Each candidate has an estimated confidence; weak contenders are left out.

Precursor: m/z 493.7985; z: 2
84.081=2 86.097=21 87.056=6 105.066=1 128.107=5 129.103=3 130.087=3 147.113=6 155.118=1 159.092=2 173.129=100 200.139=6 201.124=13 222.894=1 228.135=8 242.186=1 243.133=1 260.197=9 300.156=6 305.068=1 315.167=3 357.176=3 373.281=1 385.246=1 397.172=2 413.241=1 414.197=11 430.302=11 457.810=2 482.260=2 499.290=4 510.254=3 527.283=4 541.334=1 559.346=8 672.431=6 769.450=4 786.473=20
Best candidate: SINLEGILK
Est. probability: 99%
Modifications: none
Formula: C44H79N11O14
Calculated monoisotopic mass: 985.5808 Da
Mass error: +1.7 ppm
Matched intensity: 89%
Cleavages seen: 7 of 8
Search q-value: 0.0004
Protein: Citrate synthase (SMACR_05990, A0A8S8ZT26)
Residues: 457-465
Species: Sordaria macrospora
Order not fixed by the main ion series: S1-I2
Ions assigned:
- 84.08: imm. K-NH3
- 86.10: imm. L/I
- 87.06: imm. N
- 129.10: y1-H2O
- 130.09: y1-NH3
- 147.11: y1
- 173.13: a2
- 200.14: internal IN-CO
- 201.12: b2
- 228.14: internal IN
- 242.19: y2-H2O
- 243.13: internal LE
- 260.20: y2
- 300.16: internal LEG
- 315.17: b3
- 357.18: internal NLE
- 373.28: y3
- 413.24: internal LEGI
- 414.20: internal NLEG
- 430.30: y4
- 541.33: y5-H2O
- 559.35: y5
- 672.43: y6
- 769.45: y7-NH3
- 786.47: y7

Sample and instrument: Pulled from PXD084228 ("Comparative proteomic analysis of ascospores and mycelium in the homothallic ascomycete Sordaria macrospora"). The material is from Sordaria macrospora. Experimental condition: genotype: wild type; medium: SWG medium. The protease here was trypsin. MS instrument: Q Exactive HF | fragmentation: HCD.